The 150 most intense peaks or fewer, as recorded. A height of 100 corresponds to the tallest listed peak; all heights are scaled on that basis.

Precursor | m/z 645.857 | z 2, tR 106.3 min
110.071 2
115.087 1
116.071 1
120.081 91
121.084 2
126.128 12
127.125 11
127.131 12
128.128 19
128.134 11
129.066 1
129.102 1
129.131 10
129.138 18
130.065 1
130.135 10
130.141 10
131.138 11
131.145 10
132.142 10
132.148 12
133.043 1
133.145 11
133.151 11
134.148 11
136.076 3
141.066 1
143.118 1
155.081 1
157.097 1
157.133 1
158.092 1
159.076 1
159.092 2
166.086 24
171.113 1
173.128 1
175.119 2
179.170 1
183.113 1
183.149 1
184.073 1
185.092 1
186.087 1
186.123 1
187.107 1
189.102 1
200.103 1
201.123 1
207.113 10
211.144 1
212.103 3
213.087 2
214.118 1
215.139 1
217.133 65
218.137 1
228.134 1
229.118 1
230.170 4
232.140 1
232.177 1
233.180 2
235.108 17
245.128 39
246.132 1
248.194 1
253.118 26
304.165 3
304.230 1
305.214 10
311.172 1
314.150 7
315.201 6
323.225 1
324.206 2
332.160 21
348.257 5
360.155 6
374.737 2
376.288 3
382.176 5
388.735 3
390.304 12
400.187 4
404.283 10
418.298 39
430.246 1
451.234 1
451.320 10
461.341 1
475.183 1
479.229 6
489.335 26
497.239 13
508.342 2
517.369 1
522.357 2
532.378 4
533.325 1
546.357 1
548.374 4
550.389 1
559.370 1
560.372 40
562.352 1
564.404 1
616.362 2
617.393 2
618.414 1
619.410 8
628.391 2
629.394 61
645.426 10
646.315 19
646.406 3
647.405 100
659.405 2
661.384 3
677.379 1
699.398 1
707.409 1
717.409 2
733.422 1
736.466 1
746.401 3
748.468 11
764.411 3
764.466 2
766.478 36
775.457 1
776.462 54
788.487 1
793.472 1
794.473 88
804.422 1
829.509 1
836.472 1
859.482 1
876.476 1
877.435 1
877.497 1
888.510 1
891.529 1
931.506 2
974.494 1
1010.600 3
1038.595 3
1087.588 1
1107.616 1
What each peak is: y1 (166.086), y2 (253.118), y3 (400.187), y4 (497.239), b1 (418.298), b2 (489.335), b3 (560.372), b5 (794.473), b6 (891.529), b7 (1038.595), y2-H2O (235.108), y3-H2O (382.176), y4-H2O (479.229), b4-H2O (629.394), b5-H2O (776.462), b8-H2O (1107.616), a1 (390.304), a2 (461.341), a3 (532.378), a5 (766.478), a7 (1010.600), AS-H2O internal (141.066), AS internal (159.076), FP-CO internal (217.133), FP internal (245.128), SFP-H2O internal (314.150), SFP internal (332.160), F immonium (120.081), tag ion (305.214), reporter (126.128), reporter (127.125), reporter (127.131), reporter (128.128), reporter (128.134), reporter (129.131), reporter (129.138), reporter (130.135), reporter (130.141), reporter (131.138), reporter (131.145), reporter (132.142), reporter (132.148), reporter (133.145), reporter (133.151), reporter (134.148), F immonium isotope (121.084), FP-CO internal isotope (218.137), FP internal isotope (246.132)
Assignment: (+304.21)-IAASFPFSF
Assignment confidence: confident, 99%
Elemental formula: C58[13C]7H92N10[15N]2O15; Theoretical neutral mass: 1289.6981 Da; Bonds covered: 7 of 8; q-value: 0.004; From protein: RAS guanyl-releasing protein 1 (Rasgrp1, Q9R1K8); Protein positions: 498-506; Organism: Rattus norvegicus; Neutral mass: 1289.699 Da; Termini: one end was not made by the enzyme

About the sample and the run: Organism of origin: Rattus norvegicus. Recorded for this sample: material: hippocampus; time: young adult (8 weeks old at start); tmt mix: ethanol gavage and water gavage rats; fraction: 20. Protein cleavage by trypsin. The spectra were recorded on Q Exactive HF.